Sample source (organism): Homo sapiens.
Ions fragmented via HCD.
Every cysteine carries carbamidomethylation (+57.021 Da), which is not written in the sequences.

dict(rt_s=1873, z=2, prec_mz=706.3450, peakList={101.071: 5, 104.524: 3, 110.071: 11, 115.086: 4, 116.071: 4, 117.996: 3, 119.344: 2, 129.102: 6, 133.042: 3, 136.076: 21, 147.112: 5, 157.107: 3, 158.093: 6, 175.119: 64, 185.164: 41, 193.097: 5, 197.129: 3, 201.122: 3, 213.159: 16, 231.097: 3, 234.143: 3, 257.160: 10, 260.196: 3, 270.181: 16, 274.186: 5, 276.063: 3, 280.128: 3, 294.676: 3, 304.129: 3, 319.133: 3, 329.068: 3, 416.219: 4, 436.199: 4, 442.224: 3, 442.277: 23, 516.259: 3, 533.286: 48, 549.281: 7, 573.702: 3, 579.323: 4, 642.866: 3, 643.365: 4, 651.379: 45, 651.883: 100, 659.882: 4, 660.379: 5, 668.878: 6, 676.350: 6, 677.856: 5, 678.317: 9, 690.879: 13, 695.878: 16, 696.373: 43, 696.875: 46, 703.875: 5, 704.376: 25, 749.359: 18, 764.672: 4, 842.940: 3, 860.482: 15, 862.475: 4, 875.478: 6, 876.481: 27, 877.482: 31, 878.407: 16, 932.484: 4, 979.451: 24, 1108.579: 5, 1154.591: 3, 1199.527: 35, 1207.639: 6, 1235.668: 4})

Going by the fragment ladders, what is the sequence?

The precursor is at m/z 706.3450, its charge is 2+, and its neutral mass is 1410.675 Da.

The y series goes from the C-terminus, and its starting value is water plus a proton (19.018):
y1 175.119: +156.101 = R
y3 436.199: +261.080 = a gap consistent with C(+57.02) + T, or M(+15.99) + N
y4 549.281: +113.082 = L/I
y5 678.317: +129.036 = E
y6 749.359: +71.042 = A
y7 878.407: +129.048 = E
y8 979.451: +101.044 = T
y10 1199.527: +220.076 = a gap consistent with G + Y
Remaining mass between the last y ion and MH+: 212.16 = a gap consistent with L/I + V

b ions, from the N-terminus, starting at a proton (1.007):
b2 213.159: +212.152 = a gap consistent with L/I + V
b3 270.181: +57.022 = G

b 270.181 plus y 979.451 differs from the neutral mass plus two protons by 163.06 = Y

Putting the steps together: [gap 212.152]GYTEAEL[gap 261.080]R. This is not a full sequence. L is written for L/I.

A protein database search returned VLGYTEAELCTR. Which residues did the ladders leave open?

VL weighs 212.152, for the gap of 212.152.
C(+57.02)T weighs 261.078, for the gap of 261.080.
Total: 1410.681 Da calculated, 1410.675 Da from the precursor.

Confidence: 0.99
Matched peaks: y1+ 175.12, y3+ 436.20, y4+ 549.28, y5+ 678.32, y6+ 749.36, y7+ 878.41, y8+ 979.45, y10+ 1199.53, b2+ 213.16, b3+ 270.18, y1-H2O+ 157.11, y1-NH3+ 158.09, a2+ 185.16, C(cam) immonium 133.04, Y immonium 136.08